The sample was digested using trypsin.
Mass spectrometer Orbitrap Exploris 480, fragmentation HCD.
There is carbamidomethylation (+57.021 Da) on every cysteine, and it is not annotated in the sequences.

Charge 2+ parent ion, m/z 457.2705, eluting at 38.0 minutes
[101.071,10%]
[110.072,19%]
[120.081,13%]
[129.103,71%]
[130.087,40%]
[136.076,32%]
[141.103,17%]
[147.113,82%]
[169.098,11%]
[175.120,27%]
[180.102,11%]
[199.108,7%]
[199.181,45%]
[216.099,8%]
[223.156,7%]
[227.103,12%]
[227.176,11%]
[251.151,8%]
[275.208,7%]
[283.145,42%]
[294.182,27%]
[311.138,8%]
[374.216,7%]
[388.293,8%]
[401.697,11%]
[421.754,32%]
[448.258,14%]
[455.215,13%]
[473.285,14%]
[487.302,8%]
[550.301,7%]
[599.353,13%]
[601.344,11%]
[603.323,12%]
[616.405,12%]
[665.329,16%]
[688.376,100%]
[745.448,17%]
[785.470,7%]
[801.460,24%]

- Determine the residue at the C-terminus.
  Residue: lysine (K).

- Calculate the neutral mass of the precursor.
  It is 912.526 Da, since (m/z − 1.00728) × 2 gives that value.

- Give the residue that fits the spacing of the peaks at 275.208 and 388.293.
  The gap is 113.085, which matches leucine or isoleucine (L/I), residue mass 113.084.

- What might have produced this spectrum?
  APEIDIKK
Estimated confidence: 0.99

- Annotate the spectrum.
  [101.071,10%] ?
[110.072,19%] ?
[120.081,13%] ?
[129.103,71%] y(1)-H2O
[130.087,40%] y(1)-NH3
[136.076,32%] ?
[141.103,17%] a(2)
[147.113,82%] y(1)
[169.098,11%] b(2)
[175.120,27%] ?
[180.102,11%] ?
[199.108,7%] ?
[199.181,45%] ?
[216.099,8%] ?
[223.156,7%] ?
[227.103,12%] ?
[227.176,11%] ?
[251.151,8%] ?
[275.208,7%] y(2)
[283.145,42%] ?
[294.182,27%] ?
[311.138,8%] ?
[374.216,7%] ?
[388.293,8%] y(3)
[401.697,11%] ?
[421.754,32%] y(7)^2
[448.258,14%] ?
[455.215,13%] PEID internal
[473.285,14%] ?
[487.302,8%] ?
[550.301,7%] ?
[599.353,13%] ?
[601.344,11%] ?
[603.323,12%] ?
[616.405,12%] y(5)
[665.329,16%] ?
[688.376,100%] ?
[745.448,17%] y(6)
[785.470,7%] ?
[801.460,24%] ?